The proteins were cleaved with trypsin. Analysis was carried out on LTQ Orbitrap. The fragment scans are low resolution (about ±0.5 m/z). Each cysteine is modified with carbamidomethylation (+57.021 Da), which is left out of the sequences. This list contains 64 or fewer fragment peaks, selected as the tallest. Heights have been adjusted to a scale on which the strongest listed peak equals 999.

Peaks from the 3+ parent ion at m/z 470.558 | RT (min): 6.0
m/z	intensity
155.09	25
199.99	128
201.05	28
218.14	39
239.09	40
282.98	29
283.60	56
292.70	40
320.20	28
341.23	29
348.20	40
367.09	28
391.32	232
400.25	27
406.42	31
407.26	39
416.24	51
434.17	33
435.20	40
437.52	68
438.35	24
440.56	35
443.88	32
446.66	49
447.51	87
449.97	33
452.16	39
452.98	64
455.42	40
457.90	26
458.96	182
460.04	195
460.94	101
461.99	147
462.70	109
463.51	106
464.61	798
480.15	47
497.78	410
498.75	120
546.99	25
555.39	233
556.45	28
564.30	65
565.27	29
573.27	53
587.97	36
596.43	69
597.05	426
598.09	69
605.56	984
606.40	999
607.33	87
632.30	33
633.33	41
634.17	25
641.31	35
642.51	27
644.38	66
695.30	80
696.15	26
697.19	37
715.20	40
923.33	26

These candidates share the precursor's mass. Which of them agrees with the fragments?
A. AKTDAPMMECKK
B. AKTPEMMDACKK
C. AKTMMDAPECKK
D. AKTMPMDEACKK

AKTDAPMMECKK, labeled A. The b and y ion matches total 16 for A, 7 for B, 9 for C and 7 for D.

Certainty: almost certain
Ions assigned: y3 (435.20) | y4 (564.30) | y5 (695.30) | y7 (923.33) | y7^2+ (461.99) | y8^2+ (497.78) | y9^2+ (555.39) | y10^2+ (605.56) | b2 (199.99) | b4 (416.24) | b6^2+ (292.70) | b7 (715.20) | b11^2+ (632.30) | p-H2O^3+ (464.61) | y4 13C (565.27) | y5 13C (696.15)